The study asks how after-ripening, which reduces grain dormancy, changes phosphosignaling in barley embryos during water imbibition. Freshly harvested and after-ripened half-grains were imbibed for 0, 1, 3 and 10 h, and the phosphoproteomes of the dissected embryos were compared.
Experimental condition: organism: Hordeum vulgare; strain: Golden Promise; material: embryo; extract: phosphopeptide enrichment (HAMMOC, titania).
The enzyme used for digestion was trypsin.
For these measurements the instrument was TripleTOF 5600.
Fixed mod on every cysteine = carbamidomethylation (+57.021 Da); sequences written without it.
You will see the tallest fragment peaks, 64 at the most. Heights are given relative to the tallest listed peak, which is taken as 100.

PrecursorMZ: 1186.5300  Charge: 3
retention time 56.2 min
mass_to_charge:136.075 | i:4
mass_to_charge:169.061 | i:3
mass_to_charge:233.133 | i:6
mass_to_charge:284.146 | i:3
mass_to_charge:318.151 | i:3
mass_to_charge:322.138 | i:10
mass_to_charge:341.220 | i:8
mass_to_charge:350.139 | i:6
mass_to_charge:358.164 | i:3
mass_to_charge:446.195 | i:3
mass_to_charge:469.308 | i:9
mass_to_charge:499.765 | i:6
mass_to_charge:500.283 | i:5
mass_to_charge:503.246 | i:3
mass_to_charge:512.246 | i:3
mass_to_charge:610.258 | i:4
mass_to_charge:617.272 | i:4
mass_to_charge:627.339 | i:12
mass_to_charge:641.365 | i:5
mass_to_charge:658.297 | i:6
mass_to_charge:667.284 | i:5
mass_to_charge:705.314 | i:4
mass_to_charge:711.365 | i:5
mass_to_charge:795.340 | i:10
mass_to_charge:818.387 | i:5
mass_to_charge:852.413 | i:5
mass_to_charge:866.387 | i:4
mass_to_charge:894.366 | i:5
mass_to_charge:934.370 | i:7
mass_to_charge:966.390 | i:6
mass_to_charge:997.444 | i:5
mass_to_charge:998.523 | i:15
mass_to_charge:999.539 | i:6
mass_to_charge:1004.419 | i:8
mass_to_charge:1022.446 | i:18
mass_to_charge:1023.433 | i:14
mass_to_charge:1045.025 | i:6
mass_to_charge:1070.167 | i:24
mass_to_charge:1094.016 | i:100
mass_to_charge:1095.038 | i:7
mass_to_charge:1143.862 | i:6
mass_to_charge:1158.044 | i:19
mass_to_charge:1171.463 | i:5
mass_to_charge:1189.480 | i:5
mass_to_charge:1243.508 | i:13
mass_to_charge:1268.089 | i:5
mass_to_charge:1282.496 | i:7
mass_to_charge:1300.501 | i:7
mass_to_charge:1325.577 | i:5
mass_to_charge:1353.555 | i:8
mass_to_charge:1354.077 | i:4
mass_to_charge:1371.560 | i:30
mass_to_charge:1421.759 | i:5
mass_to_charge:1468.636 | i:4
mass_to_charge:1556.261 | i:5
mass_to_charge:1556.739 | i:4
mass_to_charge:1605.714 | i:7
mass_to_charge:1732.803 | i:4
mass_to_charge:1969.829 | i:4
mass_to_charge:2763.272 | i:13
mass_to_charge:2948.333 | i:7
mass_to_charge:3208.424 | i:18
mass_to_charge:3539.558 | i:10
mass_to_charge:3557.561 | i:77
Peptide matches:
1. (+42.01)-SGYPYGGAGGGGGYGAPPPYGSS(+79.97)PAPSAPPYGDKPPK	0.80
2. (+42.01)-SGYPYGGAGGGGGYGAPPPYGS(+79.97)SPAPSAPPYGDKPPK	0.10
3. (+42.01)-SGYPYGGAGGGGGYGAPPPY(+79.97)GSSPAPSAPPYGDKPPK	0.10
Positional isomers that this scan does not fully resolve.
Precursor neutral mass: 3556.568 Da
Explained peaks under the best match:
- imm Y, 136.075
- b2-H2O, 169.061
- a3, 322.138
- y3, 341.220
- b3, 350.139
- y4, 469.308
- y9++, 499.765
- b5, 610.258
- y12++, 627.339
- y6, 641.365
- b6, 667.284
- y14++, 711.365
- b8, 795.340
- b11, 966.390
- y9, 998.523
- b12, 1023.433
- y21-H3PO4++, 1045.025
- y21++, 1094.016
- y23++, 1158.044
- b14, 1243.508
- y25++, 1268.089
- b15-H2O, 1282.496
- b15, 1300.501
- b16-H2O, 1353.555
- b16, 1371.560
- y14, 1421.759
- b17, 1468.636
- y17, 1732.803
- b22, 1969.829
- y29, 2763.272
- y32, 2948.333
- y34, 3208.424